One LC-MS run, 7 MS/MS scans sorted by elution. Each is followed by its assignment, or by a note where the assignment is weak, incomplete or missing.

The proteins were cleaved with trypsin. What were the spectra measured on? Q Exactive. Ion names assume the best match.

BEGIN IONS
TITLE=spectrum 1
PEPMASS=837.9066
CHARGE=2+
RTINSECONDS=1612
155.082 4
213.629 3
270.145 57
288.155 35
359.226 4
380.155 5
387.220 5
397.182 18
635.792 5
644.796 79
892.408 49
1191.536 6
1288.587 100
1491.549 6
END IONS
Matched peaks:
b3-H2O 270.145
b3 288.155
b4 387.220
y11-H2O 2+ 635.792
y11 2+ 644.796
y11 1288.587
Peptide: VTSVSQFEGADIMYK
Estimated confidence: low, 60%
Alternatives: none of these, low, 40%

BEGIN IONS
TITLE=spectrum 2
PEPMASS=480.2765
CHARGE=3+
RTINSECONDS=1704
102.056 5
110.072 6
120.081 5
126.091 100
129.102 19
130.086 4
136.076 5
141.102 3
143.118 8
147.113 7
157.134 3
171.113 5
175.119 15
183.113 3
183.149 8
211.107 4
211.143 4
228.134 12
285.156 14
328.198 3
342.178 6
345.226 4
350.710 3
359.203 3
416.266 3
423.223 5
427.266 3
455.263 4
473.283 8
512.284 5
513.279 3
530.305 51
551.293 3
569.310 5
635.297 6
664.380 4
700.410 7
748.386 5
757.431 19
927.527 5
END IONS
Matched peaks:
immonium H 110.072
y1 175.119
y5 2+ 285.156
y8 2+ 455.263
b5-H2O 512.284
y5 569.310
y6-H2O 664.380
b7 757.431
b9 927.527
Peptide: TSNVKNLLGHISR
Estimated confidence: high, 90%
Alternatives: n/a
Mods: none
Theoretical neutral mass: 1437.8052 Da
Mass error: +1.7 ppm
Stretches of unproven order: T1-K5, N6-L7, H10-S12

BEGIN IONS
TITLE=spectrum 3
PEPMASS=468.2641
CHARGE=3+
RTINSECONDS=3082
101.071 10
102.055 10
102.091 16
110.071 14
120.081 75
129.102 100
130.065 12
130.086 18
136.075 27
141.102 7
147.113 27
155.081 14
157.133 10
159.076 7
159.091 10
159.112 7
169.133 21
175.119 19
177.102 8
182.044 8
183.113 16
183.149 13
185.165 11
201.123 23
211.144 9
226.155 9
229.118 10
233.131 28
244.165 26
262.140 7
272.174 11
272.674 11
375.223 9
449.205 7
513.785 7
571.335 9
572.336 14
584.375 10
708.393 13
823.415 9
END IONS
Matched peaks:
immonium E 102.055
immonium F 120.081
y1-H2O 129.102
y1-NH3 130.086
y1 147.113
y2-NH3 201.123
a2 233.131
y5 2+ 244.165
y6 584.375
Peptide: M[Oxidation]IPGFEKPIVGAK
Estimated confidence: high, 90%
Alternatives: n/a
Mods: oxidation on M1
Theoretical neutral mass: 1401.7690 Da
Mass error: +1.0 ppm
Stretches of unproven order: M1-K7, I9-A12

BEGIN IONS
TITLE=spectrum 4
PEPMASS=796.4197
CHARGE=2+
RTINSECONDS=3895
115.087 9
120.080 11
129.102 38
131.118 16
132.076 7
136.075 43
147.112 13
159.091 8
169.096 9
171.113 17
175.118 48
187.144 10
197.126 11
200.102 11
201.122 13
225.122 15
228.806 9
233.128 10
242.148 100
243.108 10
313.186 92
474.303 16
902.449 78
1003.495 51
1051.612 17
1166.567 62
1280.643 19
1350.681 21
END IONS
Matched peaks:
immonium Y 136.075
y1 175.118
int QA 200.102
int VT 201.122
b2-NH3 225.122
b2 242.148
b3 313.186
y8 902.449
y9 1003.495
y10 1166.567
y12 1350.681
Peptide: LQALYTPSDDVTLR
Estimated confidence: high, 90%
Alternatives: n/a
Mods: none
Theoretical neutral mass: 1590.8253 Da
Mass error: -0.3 ppm
Stretches of unproven order: L1-Q2, P7-L13

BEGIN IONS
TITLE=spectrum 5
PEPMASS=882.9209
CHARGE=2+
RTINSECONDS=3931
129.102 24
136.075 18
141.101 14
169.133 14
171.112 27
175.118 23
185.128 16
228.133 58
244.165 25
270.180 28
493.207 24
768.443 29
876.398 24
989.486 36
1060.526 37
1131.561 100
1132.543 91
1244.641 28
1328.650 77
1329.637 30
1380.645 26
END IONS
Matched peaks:
y1-H2O 129.102
int IA 185.128
y2 244.165
y9 876.398
y10 989.486
y11 1060.526
y12 1131.561
y13 1244.641
Peptide: SDNGFIAALDQSGGSTPK
Estimated confidence: high, 90%
Alternatives: n/a
Mods: none
Theoretical neutral mass: 1763.8326 Da
Mass error: -3.0 ppm
Stretches of unproven order: S1-F5, D10-T16, P17-K18

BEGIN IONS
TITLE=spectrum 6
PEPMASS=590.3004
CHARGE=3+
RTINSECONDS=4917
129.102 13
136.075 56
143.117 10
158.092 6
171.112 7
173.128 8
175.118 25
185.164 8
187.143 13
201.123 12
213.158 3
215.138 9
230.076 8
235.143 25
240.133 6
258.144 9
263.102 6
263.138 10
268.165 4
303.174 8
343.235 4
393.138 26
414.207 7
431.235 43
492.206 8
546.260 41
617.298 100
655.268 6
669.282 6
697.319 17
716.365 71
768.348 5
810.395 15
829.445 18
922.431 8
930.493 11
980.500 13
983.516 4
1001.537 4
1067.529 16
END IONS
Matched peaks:
immonium Y 136.075
int VA-CO 143.117
y1-NH3 158.092
int VA 171.112
y1 175.118
int LV-CO 185.164
int TL-CO 187.143
int LV 213.158
int TL 215.138
int ND 230.076
a2 235.143
b2 263.138
y2 303.174
int YND 393.138
y3-NH3 414.207
y3 431.235
b4 492.206
y4 546.260
y5 617.298
b5 655.268
y6 716.365
b6 768.348
y7 829.445
b8-H2O 922.431
y8 930.493
y9-H2O 983.516
y9 1001.537
Peptide: VYNDYLATLVADQQR
Estimated confidence: very high, 99%
Alternatives: n/a
Mods: none
Theoretical neutral mass: 1767.8792 Da
Mass error: +0.1 ppm
Stretches of unproven order: V1-Y2, N3-D4

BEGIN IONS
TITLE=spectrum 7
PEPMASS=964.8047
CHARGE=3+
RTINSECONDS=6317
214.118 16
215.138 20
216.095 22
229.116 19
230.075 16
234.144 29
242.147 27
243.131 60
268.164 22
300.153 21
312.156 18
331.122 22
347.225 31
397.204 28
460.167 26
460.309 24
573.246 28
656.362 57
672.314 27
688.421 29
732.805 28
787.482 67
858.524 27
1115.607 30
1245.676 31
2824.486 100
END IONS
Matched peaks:
b2 216.095
y2 234.144
int AVE 300.153
b3 331.122
y3 347.225
b4 460.167
y4 460.309
b5 573.246
y6 688.421
y7 787.482
y8 858.524
y10 1115.607
Peptide: TNDELM[Oxidation]QQM[Oxidation]QNVALEEQAVEVLLSK
Estimated confidence: high, 90%
Alternatives: n/a
Mods: oxidation on M6 and oxidation on M9
Theoretical neutral mass: 2891.3892 Da
Mass error: +1.0 ppm
Stretches of unproven order: T1-N2, M6-E15, E16-Q17, E20-V21, S24-K25